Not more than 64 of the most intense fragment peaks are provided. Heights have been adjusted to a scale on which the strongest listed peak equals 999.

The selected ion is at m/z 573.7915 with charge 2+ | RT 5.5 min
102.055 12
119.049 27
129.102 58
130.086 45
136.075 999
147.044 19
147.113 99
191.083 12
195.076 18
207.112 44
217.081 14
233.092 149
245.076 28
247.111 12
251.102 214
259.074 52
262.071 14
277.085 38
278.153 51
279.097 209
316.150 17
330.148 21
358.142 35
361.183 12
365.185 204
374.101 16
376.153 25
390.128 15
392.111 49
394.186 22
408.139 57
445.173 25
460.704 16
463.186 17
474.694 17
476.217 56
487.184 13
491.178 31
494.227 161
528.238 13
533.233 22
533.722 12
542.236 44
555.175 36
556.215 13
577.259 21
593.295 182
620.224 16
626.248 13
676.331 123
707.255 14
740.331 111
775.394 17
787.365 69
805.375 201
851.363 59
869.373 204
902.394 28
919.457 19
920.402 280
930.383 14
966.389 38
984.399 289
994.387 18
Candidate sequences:
  LNGSVVTDGER	0.90
Formula: C46H79N15O19
Calculated monoisotopic mass: 1145.5677 Da
Matched intensity: 6%
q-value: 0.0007
Neutral mass: 1145.568 Da
Peak labels:
| m/z | ion |
|---|---|
| 676.33 | y6 |
| 476.22 | y4 |
| 330.15 | y6-NH3++ |
| 577.26 | y5 |
| 919.46 | y9 |
| 775.39 | y7 |
| 102.06 | Imm-E |
| 361.18 | y3 |

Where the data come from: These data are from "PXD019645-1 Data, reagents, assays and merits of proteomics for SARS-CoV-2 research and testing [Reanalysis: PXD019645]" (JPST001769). Digestion: trypsin. The instrument used was Orbitrap Fusion Lumos.